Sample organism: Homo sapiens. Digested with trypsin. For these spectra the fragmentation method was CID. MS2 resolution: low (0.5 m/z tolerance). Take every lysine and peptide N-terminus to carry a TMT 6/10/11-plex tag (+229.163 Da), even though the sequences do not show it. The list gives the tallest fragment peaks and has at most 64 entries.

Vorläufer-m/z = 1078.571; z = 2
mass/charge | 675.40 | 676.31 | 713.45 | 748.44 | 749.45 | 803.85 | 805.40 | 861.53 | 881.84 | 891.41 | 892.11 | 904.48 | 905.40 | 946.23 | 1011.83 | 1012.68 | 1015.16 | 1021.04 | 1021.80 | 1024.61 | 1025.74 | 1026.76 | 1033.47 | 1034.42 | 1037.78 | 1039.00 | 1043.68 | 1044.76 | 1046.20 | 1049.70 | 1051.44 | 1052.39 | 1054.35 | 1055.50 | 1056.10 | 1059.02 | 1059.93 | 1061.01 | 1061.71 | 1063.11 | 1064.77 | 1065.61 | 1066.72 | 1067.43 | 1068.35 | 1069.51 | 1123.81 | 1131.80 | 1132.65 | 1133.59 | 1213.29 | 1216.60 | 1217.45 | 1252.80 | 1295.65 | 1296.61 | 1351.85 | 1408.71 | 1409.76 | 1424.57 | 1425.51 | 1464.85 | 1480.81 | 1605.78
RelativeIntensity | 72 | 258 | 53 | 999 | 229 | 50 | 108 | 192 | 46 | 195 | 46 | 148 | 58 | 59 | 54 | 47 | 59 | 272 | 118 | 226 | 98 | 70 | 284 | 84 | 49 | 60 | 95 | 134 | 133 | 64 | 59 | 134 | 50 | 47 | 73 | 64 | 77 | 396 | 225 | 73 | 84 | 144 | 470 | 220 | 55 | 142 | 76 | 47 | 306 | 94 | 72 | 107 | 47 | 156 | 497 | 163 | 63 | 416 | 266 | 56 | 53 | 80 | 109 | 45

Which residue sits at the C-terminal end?
Residue: lysine (K).

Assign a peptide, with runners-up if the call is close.
  MAEDEVEVYIPQFK - 0.99

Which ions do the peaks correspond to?
y4 748.44
b9 1295.65
b10 1408.71
b8 1132.65
b7 1033.47
b10 iso1 1409.76
b4 676.31
y4 iso1 749.45
y6 1024.61
y5 861.53
b9 iso1 1296.61
y8 1252.80
b6 904.48
parent-H2O(2+) 1069.51
y10 1480.81
b5 805.40
y6 iso1 1025.74
b8 iso1 1133.59
b7 iso1 1034.42
y7 1123.81
y9 1351.85
b6 iso1 905.40
a12 1605.78